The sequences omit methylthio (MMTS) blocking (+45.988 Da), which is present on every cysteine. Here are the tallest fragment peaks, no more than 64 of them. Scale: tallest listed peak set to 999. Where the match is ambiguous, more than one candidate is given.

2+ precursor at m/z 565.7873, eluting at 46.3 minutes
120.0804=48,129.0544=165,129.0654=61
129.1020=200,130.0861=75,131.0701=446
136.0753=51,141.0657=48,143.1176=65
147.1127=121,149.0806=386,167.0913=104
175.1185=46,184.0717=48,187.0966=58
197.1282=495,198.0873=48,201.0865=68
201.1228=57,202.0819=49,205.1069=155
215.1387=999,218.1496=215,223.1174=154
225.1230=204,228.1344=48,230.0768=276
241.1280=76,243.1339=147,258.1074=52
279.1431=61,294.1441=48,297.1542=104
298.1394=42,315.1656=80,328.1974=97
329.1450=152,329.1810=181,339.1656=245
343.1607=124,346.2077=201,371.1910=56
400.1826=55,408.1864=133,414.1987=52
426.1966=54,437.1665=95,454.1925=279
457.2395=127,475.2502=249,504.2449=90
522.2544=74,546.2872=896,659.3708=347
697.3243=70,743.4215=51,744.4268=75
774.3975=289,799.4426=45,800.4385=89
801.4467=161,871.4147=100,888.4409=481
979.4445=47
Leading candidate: ELNDIAEQAK
Estimated confidence: near certain, 99%
Alternative assignments: none
Theoretical neutral mass: 1129.5615 Da
Precursor mass error: -1.3 ppm
Residues the ladder does not order: E1-L2
Peak labels: 147.1127 -> y1 +K, 218.1496 -> y2 +A, 346.2077 -> y3 +Q, 475.2502 -> y4 +E, 546.2872 -> y5 +A, 659.3708 -> y6 +I, 774.3975 -> y7 +D, 888.4409 -> y8 +N, 243.1339 -> b2 +EL, 129.1020 -> y1-H2O, 130.0861 -> y1-NH3, 201.1228 -> y2-NH3, 328.1974 -> y3-H2O, 457.2395 -> y4-H2O, 871.4147 -> y8-NH3, 225.1230 -> b2-H2O, 339.1656 -> b3-H2O, 454.1925 -> b4-H2O, 215.1387 -> a2, 329.1810 -> a3, 201.0865 -> AE internal, 202.0819 -> ND-CO internal, 228.1344 -> LN internal, 230.0768 -> ND internal, 258.1074 -> EQ internal, 329.1450 -> AEQ internal, 343.1607 -> LND internal, 400.1826 -> AEQA internal, 414.1987 -> NDIA internal

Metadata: Sample organism: Marchantia polymorpha. Proteolytic enzyme: trypsin. Run on Orbitrap Exploris 480, fragmented with HCD.